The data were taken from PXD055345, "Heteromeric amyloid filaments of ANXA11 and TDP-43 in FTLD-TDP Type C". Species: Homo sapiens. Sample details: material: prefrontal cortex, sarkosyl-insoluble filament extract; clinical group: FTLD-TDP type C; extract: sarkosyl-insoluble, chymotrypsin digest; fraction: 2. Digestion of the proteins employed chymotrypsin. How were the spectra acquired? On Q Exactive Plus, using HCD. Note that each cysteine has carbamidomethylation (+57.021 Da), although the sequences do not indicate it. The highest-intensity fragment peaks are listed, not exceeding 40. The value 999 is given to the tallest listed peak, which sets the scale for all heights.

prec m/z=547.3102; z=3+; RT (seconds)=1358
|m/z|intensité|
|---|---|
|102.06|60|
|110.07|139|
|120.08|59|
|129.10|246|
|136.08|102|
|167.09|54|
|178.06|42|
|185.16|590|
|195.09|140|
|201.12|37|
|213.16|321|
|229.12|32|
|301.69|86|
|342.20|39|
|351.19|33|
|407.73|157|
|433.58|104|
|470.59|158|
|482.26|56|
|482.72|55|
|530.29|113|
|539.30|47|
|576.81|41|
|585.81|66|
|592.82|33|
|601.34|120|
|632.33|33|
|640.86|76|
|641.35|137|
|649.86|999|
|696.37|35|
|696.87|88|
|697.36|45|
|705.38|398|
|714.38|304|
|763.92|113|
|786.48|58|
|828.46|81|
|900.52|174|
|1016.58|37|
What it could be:
1) IVEPGQEAKRGINTK	fairly high
PTMs: none | Elemental formula: C70H122N22O23 | Precursor error: +2.1 ppm | Matched intensity: 66% | Precursor neutral mass: 1638.909 Da | Cleavage: one end was not made by the enzyme | Order not fixed by the main ion series: G5-Q6, E7-K15
Peak labels:
649.86: y(12)++
185.16: a(2)
705.38: y(13)-H2O++
213.16: b(2)
714.38: y(13)++
129.10: y(1)-H2O
641.35: y(12)-NH3++
601.34: y(11)++
763.92: y(14)++
433.58: y(12)+++
640.86: y(12)-H2O++
102.06: immonium E
342.20: b(3)
201.12: internal VE-CO
1016.58: y(9)
592.82: y(11)-NH3++
229.12: internal VE